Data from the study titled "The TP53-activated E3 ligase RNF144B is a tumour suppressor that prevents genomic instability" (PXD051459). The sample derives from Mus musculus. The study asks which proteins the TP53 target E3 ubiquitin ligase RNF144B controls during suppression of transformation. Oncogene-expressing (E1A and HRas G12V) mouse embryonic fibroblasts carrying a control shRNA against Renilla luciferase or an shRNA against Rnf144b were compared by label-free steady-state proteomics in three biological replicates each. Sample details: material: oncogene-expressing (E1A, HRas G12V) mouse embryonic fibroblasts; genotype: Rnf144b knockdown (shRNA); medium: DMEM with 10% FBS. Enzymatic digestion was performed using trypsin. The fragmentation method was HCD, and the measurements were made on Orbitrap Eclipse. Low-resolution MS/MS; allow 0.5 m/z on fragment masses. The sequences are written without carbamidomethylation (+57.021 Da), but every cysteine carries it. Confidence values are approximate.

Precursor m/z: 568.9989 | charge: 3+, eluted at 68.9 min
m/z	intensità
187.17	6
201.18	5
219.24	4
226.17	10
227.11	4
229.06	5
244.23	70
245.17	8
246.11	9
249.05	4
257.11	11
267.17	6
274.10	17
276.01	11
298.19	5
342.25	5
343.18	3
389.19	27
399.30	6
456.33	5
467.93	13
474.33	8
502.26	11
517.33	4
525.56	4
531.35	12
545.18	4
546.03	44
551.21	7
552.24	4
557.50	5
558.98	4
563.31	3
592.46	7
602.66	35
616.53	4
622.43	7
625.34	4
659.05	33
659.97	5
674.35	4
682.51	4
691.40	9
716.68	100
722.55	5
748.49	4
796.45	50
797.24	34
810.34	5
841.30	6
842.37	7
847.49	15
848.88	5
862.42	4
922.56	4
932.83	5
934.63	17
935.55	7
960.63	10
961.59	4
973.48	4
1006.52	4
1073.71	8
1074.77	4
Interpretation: LCDLLGVPRPQLVPK (prob. 99%)
Chemical formula: C77H133N21O20S | Calculated mass: 1703.9756 Da | Share of listed intensity explained: 65% | From protein: Tubulin-specific chaperone D (Tbcd, Q8BYA0) | Taxon: Mus musculus | Precursor neutral mass: 1703.975 Da
Fragment assignments:
y2-H2O	226.17
y2	244.23
a2	246.11
b2-NH3	257.11
b2	274.10
b3	389.19
y4	456.33
y8(2+)	467.93
b4	502.26
y9(2+)	517.33
y14(3+)	531.35
y10(2+)	546.03
y11(2+)	602.66
b11(2+)	625.34
y12(2+)	659.05
y13(2+)	716.68
y14(2+)	796.45
y8	934.63
y8 13C	935.55
y10-NH3	1073.71
y10-NH3 13C	1074.77